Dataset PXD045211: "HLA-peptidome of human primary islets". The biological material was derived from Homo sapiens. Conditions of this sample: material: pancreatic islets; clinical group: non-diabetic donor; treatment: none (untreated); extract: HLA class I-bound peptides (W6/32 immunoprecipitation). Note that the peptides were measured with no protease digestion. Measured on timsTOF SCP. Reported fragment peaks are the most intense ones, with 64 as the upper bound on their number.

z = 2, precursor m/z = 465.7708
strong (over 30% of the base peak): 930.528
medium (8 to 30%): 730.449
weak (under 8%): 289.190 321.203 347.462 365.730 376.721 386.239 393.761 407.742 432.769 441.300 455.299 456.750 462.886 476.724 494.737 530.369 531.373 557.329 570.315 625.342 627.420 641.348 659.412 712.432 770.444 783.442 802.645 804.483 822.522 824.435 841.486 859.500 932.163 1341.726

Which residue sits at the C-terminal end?
It is alanine (A).

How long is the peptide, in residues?
Number of residues: 9.

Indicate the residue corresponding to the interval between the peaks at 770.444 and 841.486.
They sit 71.042 apart, and that matches alanine (A) (residue mass 71.037).

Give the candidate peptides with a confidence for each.
AEAEKIKAA 0.99

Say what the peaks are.
289.19 -> y3; 530.37 -> y5; 659.41 -> y6; 730.45 -> y7; 365.73 -> y7^2; 859.50 -> y8; 770.44 -> b7; 841.49 -> b8; 321.20 -> y6-H2O^2; 712.43 -> y7-H2O; 376.72 -> b7-H2O^2; 930.53 -> prec